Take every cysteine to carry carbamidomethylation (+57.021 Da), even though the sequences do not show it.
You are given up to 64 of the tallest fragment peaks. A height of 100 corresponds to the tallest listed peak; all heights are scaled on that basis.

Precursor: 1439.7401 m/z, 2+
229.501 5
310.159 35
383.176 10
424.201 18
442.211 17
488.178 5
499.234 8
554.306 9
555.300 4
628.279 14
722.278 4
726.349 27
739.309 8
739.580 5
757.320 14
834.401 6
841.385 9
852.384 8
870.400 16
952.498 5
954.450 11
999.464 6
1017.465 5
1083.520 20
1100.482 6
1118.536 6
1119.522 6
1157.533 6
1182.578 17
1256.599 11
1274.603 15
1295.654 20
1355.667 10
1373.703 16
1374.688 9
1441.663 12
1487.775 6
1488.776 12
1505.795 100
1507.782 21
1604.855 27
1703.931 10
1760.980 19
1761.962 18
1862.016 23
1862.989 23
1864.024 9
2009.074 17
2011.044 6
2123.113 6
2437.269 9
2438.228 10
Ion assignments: b2-H2O = 424.20; b2 = 442.21; b3 = 499.23; y5 = 554.31; b4 = 628.28; y7 = 726.35; b5-H2O = 739.31; b5 = 757.32; y8 = 841.39; b6-H2O = 852.38; b6 = 870.40; y9 = 954.45; b7-H2O = 999.46; b7 = 1017.47; y10 = 1083.52; b8 = 1118.54; b9-H2O = 1157.53; y11 = 1182.58; b10-H2O = 1256.60; b10 = 1274.60; y12 = 1295.65; b11-H2O = 1355.67; b11 = 1373.70; y14-H2O = 1487.78; y14-NH3 = 1488.78; y14 = 1505.80; y15 = 1604.86; y16 = 1703.93; y17 = 1760.98; y18 = 1862.02; y19 = 2009.07; y23 = 2437.27
Candidate: SK(+226.08)GEELFTGVVPILVELDGDVNGHK
Probability correct: 90%
Modified residues: biotinylation on K2
Chemical formula: C128H204N32O41S
Monoisotopic mass: 2877.4582 Da
Precursor error: +2.6 ppm
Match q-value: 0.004
Neutral mass: 2877.466 Da

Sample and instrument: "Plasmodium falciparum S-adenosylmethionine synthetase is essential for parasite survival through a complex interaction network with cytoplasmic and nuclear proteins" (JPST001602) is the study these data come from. Biotin labelling (50 µM); streptavidin bead enrichment; SP3 tryptic digestion; nanoLC on HSS-T3 C18 with a 40-min gradient; Orbitrap Exploris 480 positive-mode DDA Top10; label-free quantification in MaxQuant; three technical replicates. Conditions of this sample: organism: Plasmodium falciparum; strain: NF54; extract: streptavidin pull-down of biotinylated proteins; method: nanoLC-MS/MS Orbitrap Exploris 480 DDA positive mode. Enzymatic digestion was performed using trypsin. These are HCD spectra.